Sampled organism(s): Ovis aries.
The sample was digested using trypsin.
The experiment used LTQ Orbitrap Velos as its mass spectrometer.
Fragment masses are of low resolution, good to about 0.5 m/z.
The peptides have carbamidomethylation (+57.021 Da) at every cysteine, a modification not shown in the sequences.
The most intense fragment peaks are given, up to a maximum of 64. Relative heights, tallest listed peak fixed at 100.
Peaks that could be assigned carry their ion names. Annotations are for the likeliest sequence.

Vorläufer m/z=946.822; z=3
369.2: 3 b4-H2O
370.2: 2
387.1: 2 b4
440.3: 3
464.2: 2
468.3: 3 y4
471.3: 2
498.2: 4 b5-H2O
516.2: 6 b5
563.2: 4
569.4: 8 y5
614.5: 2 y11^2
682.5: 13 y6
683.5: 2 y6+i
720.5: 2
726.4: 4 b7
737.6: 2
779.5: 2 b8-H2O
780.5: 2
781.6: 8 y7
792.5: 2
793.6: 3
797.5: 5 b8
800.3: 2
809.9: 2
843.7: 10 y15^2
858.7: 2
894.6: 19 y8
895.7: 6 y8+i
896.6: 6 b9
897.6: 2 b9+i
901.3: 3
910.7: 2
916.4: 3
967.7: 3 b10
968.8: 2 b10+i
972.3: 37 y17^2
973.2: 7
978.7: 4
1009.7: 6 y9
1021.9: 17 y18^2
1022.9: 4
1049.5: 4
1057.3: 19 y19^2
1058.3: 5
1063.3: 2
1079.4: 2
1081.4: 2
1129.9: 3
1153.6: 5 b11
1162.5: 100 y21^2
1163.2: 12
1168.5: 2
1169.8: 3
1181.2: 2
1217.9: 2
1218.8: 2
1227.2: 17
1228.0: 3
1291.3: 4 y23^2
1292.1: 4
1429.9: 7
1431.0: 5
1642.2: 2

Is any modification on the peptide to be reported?
Modifications to report: none.

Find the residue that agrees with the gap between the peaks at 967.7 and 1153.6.
The spacing comes out at 185.9. That corresponds to tryptophan (W), residue mass 186.1.

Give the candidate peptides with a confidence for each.
1) AGEEEPLAVAWSTNRFADLVLTHVGR (confidence 99%)

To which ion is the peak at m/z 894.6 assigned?
The ion at m/z 894.6 is y8, corresponding to the last 8 residues (LVLTHVGR), charge 1+.

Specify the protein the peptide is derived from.
Ig-like domain-containing protein (JEQ12_005802, A0A836CZR9), residues 445 to 470 (shared; other genes: 1).